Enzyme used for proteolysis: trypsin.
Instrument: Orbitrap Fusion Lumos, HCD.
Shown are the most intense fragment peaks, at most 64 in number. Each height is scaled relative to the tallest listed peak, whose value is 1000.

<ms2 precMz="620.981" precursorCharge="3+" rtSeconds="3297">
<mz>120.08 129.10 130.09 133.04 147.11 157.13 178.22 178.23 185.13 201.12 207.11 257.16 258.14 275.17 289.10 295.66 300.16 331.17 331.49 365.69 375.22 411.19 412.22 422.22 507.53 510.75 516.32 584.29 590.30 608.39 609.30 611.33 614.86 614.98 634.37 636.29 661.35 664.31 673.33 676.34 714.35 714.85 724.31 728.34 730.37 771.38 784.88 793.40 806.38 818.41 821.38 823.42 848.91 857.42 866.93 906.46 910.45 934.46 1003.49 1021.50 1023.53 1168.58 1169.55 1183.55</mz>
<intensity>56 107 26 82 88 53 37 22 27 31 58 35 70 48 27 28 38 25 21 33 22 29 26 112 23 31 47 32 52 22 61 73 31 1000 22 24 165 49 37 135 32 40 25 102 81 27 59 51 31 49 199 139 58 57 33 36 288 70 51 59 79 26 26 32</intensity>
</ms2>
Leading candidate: QPGRPAAC(cam)LSFC(cam)QLQK
Confidence: almost certain, 99%
Elemental formula: C79H129N25O23S2 | Matched intensity: 77% | Bond coverage: 10 of 15 | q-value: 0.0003 | Observed mass: 1859.921 Da | Residues whose order the peaks leave open: G3-A7, Q13-L14
Peak identities: imm(F) 120.08; y1-H2O 129.10; y1-NH3 130.09; imm(C(cam)) 133.04; y1 147.11; LS internal 201.12; y2-H2O 257.16; y2-NH3 258.14; y2 275.17; C(cam)Q internal 289.10; b6-NH3++ 295.66; b7-NH3++ 331.17; b8-NH3++ 411.19; y6++ 412.22; b4-NH3 422.22; b10-H2O++ 510.75; y4 516.32; b11-H2O++ 584.29; b6-NH3 590.30; p-H2O+++ 614.98; b7-NH3 661.35; b12-H2O++ 664.31; y5 676.34; b13-H2O++ 728.34; b14-H2O++ 784.88; y6-NH3 806.38; y14++ 818.41; b8-NH3 821.38; y6 823.42; b15-H2O++ 848.91; y15++ 866.93; y7 910.45; b9-NH3 934.46; b10-NH3 1021.50; y8 1023.53; y9 1183.55